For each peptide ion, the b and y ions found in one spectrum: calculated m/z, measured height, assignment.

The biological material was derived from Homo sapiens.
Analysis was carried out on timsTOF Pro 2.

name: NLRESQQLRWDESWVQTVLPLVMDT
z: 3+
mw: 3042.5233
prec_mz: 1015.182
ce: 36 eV
| Peak | m/z (Th) | rel_int (%) | label |
| :--- | :--- | :--- | :--- |
| 1 | 366.133 | 38 | y(3) |
| 2 | 384.235 | 48 | b(3) |
| 3 | 465.201 | 60 | y(4) |
| 4 | 675.338 | 100 | y(6) |
| 5 | 778.384 | 67 | b(12)^2 |
| 6 | 788.422 | 64 | y(7) |
| 7 | 887.491 | 41 | y(8) |
| 8 | 914.940 | 58 | b(14)^2 |
| 9 | 964.474 | 62 | b(15)^2 |
| 10 | 988.538 | 38 | y(9) |
| 11 | 1028.503 | 46 | b(16)^2 |
| 12 | 1079.027 | 49 | b(17)^2 |
| 13 | 1116.597 | 51 | y(10) |
| 14 | 1128.561 | 97 | b(18)^2 |
| 15 | 1185.104 | 39 | b(19)^2 |
| 16 | 1290.172 | 40 | b(21)^2 |
| 17 | 1339.706 | 50 | b(22)^2 |
| 18 | 1405.226 | 41 | b(23)^2 |
//

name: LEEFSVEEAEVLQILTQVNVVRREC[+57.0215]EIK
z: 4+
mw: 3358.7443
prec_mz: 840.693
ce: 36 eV
| Peak | m/z (Th) | rel_int (%) | label |
| :--- | :--- | :--- | :--- |
| 1 | 243.134 | 100 | b(2) |
| 2 | 372.177 | 49 | b(3) |
| 3 | 389.239 | 34 | y(3) |
| 4 | 519.245 | 7 | b(4) |
| 5 | 606.277 | 45 | b(5) |
| 6 | 651.851 | 83 | y(10)^2 |
| 7 | 701.385 | 80 | y(11)^2 |
| 8 | 705.345 | 87 | b(6) |
| 9 | 765.414 | 43 | y(12)^2 |
| 10 | 815.938 | 64 | y(13)^2 |
| 11 | 834.388 | 40 | b(7) |
| 12 | 834.414 | 94 | y(6) |
| 13 | 872.480 | 79 | y(14)^2 |
| 14 | 929.022 | 49 | y(15)^2 |
| 15 | 963.431 | 48 | b(8) |
| 16 | 993.052 | 55 | y(16)^2 |
| 17 | 1049.594 | 65 | y(17)^2 |
| 18 | 1099.128 | 46 | y(18)^2 |
| 19 | 1163.510 | 15 | b(10) |
| 20 | 1163.649 | 76 | y(19)^2 |
| 21 | 1199.168 | 18 | y(20)^2 |
| 22 | 1262.579 | 26 | b(11) |
| 23 | 1328.210 | 18 | y(22)^2 |
| 24 | 1377.745 | 48 | y(23)^2 |
//

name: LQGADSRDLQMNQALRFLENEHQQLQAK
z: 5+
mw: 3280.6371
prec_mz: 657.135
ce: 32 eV
| Peak | m/z (Th) | rel_int (%) | label |
| :--- | :--- | :--- | :--- |
| 1 | 426.738 | 98 | y(7)^2 |
| 2 | 459.293 | 55 | y(4) |
| 3 | 485.235 | 97 | b(5) |
| 4 | 491.259 | 100 | y(8)^2 |
| 5 | 587.351 | 8 | y(5) |
| 6 | 665.314 | 29 | b(12)^2 |
| 7 | 715.410 | 80 | y(6) |
| 8 | 728.369 | 45 | b(7) |
| 9 | 764.862 | 57 | b(14)^2 |
| 10 | 821.404 | 62 | b(15)^2 |
| 11 | 843.396 | 89 | b(8) |
| 12 | 852.469 | 43 | y(7) |
| 13 | 877.471 | 75 | y(14)^2 |
| 14 | 899.455 | 93 | b(16)^2 |
//

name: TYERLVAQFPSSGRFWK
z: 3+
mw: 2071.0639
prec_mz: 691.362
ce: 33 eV
| Peak | m/z (Th) | rel_int (%) | label |
| :--- | :--- | :--- | :--- |
| 1 | 265.118 | 30 | b(2) |
| 2 | 333.192 | 17 | y(2) |
| 3 | 481.259 | 40 | b(8)^2 |
| 4 | 482.754 | 99 | y(8)^2 |
| 5 | 550.262 | 16 | b(4) |
| 6 | 554.793 | 63 | b(9)^2 |
| 7 | 556.288 | 42 | y(9)^2 |
| 8 | 603.319 | 33 | b(10)^2 |
| 9 | 655.836 | 32 | y(11)^2 |
| 10 | 663.346 | 25 | b(5) |
| 11 | 690.351 | 50 | b(12)^2 |
| 12 | 693.383 | 28 | y(5) |
| 13 | 761.912 | 30 | y(13)^2 |
| 14 | 762.414 | 12 | b(6) |
| 15 | 780.415 | 9 | y(6) |
| 16 | 796.913 | 34 | b(14)^2 |
| 17 | 833.452 | 27 | b(7) |
| 18 | 867.447 | 36 | y(7) |
| 19 | 870.447 | 17 | b(15)^2 |
| 20 | 904.484 | 31 | y(15)^2 |
| 21 | 961.510 | 24 | b(8) |
| 22 | 963.487 | 30 | b(16)^2 |
| 23 | 964.500 | 100 | y(8) |
| 24 | 1108.579 | 44 | b(9) |
| 25 | 1111.568 | 18 | y(9) |
| 26 | 1292.663 | 11 | b(11) |
| 27 | 1310.664 | 18 | y(11) |
//

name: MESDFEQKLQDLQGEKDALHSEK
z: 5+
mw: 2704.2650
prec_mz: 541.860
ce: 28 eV
| Peak | m/z (Th) | rel_int (%) | label |
| :--- | :--- | :--- | :--- |
| 1 | 261.090 | 73 | b(2) |
| 2 | 363.187 | 78 | y(3) |
| 3 | 464.248 | 100 | y(8)^2 |
| 4 | 500.246 | 77 | y(4) |
| 5 | 557.280 | 80 | y(10)^2 |
| 6 | 610.218 | 45 | b(5) |
| 7 | 613.330 | 59 | y(5) |
| 8 | 621.310 | 67 | y(11)^2 |
| 9 | 677.852 | 16 | y(12)^2 |
| 10 | 684.367 | 72 | y(6) |
| 11 | 735.365 | 62 | y(13)^2 |
| 12 | 799.394 | 55 | y(7) |
| 13 | 984.013 | 38 | y(17)^2 |
| 14 | 1048.535 | 75 | y(18)^2 |
| 15 | 1103.520 | 52 | b(19)^2 |
| 16 | 1113.553 | 21 | y(10) |
//

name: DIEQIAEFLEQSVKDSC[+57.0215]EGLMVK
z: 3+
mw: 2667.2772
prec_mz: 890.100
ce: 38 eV
| Peak | m/z (Th) | rel_int (%) | label |
| :--- | :--- | :--- | :--- |
| 1 | 229.118 | 19 | b(2) |
| 2 | 358.161 | 25 | b(3) |
| 3 | 486.219 | 100 | b(4) |
| 4 | 599.304 | 22 | b(5) |
| 5 | 670.341 | 20 | b(6) |
| 6 | 676.370 | 6 | y(6) |
| 7 | 740.860 | 21 | y(13)^2 |
| 8 | 799.383 | 19 | b(7) |
| 9 | 805.382 | 17 | y(14)^2 |
| 10 | 836.400 | 13 | y(7) |
| 11 | 861.924 | 14 | y(15)^2 |
| 12 | 873.433 | 15 | b(15)^2 |
| 13 | 923.432 | 11 | y(8) |
| 14 | 935.458 | 10 | y(16)^2 |
| 15 | 946.452 | 10 | b(8) |
| 16 | 996.965 | 24 | b(17)^2 |
| 17 | 999.979 | 22 | y(17)^2 |
| 18 | 1035.498 | 36 | y(18)^2 |
| 19 | 1038.459 | 14 | y(9) |
| 20 | 1059.536 | 6 | b(9) |
| 21 | 1092.040 | 58 | y(19)^2 |
| 22 | 1146.539 | 7 | b(20)^2 |
| 23 | 1156.069 | 32 | y(20)^2 |
| 24 | 1212.059 | 12 | b(21)^2 |
| 25 | 1220.590 | 33 | y(21)^2 |
//

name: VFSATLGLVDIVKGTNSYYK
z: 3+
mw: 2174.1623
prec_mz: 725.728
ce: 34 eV
| Peak | m/z (Th) | rel_int (%) | label |
| :--- | :--- | :--- | :--- |
| 1 | 247.144 | 28 | b(2) |
| 2 | 310.176 | 43 | y(2) |
| 3 | 334.176 | 41 | b(3) |
| 4 | 480.743 | 37 | y(8)^2 |
| 5 | 506.261 | 37 | b(5) |
| 6 | 560.271 | 59 | y(4) |
| 7 | 644.333 | 61 | y(11)^2 |
| 8 | 674.314 | 48 | y(5) |
| 9 | 676.366 | 35 | b(7) |
| 10 | 693.867 | 56 | y(12)^2 |
| 11 | 750.409 | 48 | y(13)^2 |
| 12 | 775.362 | 25 | y(6) |
| 13 | 778.920 | 54 | y(14)^2 |
| 14 | 789.451 | 42 | b(8) |
| 15 | 832.384 | 55 | y(7) |
| 16 | 835.462 | 65 | y(15)^2 |
| 17 | 885.985 | 55 | y(16)^2 |
| 18 | 921.504 | 46 | y(17)^2 |
| 19 | 960.479 | 19 | y(8) |
| 20 | 965.020 | 100 | y(18)^2 |
| 21 | 1038.554 | 61 | y(19)^2 |
| 22 | 1059.547 | 58 | y(9) |
| 23 | 1172.631 | 39 | y(10) |
| 24 | 1287.658 | 38 | y(11) |
| 25 | 1386.726 | 42 | y(12) |
| 26 | 1556.832 | 21 | y(14) |
//